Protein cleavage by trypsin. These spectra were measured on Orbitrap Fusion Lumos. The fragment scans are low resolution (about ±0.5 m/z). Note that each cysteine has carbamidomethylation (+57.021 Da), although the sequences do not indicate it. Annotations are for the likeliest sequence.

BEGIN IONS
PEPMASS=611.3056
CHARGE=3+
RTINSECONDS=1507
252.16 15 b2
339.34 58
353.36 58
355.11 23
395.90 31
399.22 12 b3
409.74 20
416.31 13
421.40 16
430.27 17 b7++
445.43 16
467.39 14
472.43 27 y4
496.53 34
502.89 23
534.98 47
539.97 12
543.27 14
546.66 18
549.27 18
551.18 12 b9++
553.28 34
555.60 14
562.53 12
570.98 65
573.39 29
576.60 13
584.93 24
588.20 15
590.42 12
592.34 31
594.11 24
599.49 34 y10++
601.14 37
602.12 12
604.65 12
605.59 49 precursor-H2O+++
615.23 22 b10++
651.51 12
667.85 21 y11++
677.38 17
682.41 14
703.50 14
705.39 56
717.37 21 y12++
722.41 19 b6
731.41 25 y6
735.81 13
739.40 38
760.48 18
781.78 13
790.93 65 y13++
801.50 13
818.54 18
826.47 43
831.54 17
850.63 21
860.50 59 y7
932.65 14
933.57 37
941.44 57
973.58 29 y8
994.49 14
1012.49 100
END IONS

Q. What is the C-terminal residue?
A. It is arginine (R).

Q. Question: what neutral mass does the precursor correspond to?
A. Evaluating 3 × (m/z − 1.00728) gives 1830.895 Da.

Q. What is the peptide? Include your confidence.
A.
1. NHFVHSHIEQMPISR [very high]

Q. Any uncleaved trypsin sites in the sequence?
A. There are none.